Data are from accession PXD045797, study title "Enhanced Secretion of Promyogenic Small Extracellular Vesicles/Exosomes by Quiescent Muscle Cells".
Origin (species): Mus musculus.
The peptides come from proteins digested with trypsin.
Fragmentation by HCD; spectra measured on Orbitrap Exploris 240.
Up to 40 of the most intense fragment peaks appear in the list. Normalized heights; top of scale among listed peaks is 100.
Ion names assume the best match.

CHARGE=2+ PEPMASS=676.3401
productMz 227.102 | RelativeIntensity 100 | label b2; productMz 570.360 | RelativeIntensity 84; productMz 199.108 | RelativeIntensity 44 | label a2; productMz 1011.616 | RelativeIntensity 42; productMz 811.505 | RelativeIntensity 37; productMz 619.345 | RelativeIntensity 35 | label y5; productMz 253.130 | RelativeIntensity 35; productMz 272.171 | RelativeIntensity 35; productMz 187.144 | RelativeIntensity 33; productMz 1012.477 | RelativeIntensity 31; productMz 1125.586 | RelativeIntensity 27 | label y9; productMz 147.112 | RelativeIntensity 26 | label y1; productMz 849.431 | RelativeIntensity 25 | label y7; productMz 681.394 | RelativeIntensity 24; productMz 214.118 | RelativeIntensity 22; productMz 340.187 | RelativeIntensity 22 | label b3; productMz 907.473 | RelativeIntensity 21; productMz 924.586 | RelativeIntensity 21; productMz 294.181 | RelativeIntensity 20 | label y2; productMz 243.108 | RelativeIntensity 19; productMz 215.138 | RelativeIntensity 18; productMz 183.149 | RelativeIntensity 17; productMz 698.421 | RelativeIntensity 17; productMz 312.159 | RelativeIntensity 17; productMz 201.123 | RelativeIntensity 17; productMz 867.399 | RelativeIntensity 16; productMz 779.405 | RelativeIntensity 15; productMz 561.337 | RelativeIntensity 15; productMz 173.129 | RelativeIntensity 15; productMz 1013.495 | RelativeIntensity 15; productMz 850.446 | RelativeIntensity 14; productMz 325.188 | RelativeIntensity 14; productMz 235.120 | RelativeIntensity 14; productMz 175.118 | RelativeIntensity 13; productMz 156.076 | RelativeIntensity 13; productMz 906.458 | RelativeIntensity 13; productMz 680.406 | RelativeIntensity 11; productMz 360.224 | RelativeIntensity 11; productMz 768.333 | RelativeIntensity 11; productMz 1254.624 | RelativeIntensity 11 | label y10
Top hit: PEIYTEPEVFK
Estimated confidence: 99%
PTMs: none | Calculated monoisotopic mass: 1350.6707 Da | Share of listed intensity explained: 31% | Cleavages seen: 7 of 10 | Source protein: Prostacyclin synthase (Ptgis, O35074) | Residues: 396-406 | Organism: Mus musculus | Precursor neutral mass: 1350.666 Da